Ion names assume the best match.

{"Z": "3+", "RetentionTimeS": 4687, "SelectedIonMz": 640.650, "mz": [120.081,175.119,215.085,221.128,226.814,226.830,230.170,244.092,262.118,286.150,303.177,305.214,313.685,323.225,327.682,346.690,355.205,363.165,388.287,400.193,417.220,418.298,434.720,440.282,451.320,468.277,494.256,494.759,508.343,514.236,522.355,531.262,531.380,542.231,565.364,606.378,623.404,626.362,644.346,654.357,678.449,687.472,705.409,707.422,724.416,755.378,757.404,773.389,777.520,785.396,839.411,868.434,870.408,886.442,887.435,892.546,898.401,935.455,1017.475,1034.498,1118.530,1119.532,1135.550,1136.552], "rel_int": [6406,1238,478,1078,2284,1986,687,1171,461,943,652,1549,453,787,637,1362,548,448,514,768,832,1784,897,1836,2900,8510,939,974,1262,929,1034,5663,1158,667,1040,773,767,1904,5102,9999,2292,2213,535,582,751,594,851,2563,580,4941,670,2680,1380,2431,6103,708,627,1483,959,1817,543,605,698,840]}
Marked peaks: 654.36 = b2, 468.28 = b1, 120.08 = imm(F), 887.44 = y7, 531.26 = y4, 644.35 = y5, 785.40 = b3, 868.43 = b4-18, 773.39 = y6, 886.44 = b4, 626.36 = a2, 440.28 = a1, 1034.50 = y8, 305.21 = cleaved tag, 870.41 = y7-17, 175.12 = y1, 244.09 = internal-NE, 1017.48 = y8-17, 286.15 = y2-17, 514.24 = y4-17, 757.40 = a3, 1136.55 = y9 13C, 417.22 = y3, 400.19 = y3-17, 1135.55 = y9, 303.18 = y2, 1119.53 = y9-17 13C, 755.38 = y6-18, 1118.53 = y9-17, 262.12 = internal-FN, 363.17 = internal-TFN
Candidate: [TMTpro]-YWMTFNEINNQR
P(correct): 0.99
Lower-ranked matches: none found
Matched intensity: 68%
Observed mass: 1918.928 Da

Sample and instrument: Proteins were cut into peptides with trypsin. What were the spectra measured on? Orbitrap Fusion Lumos.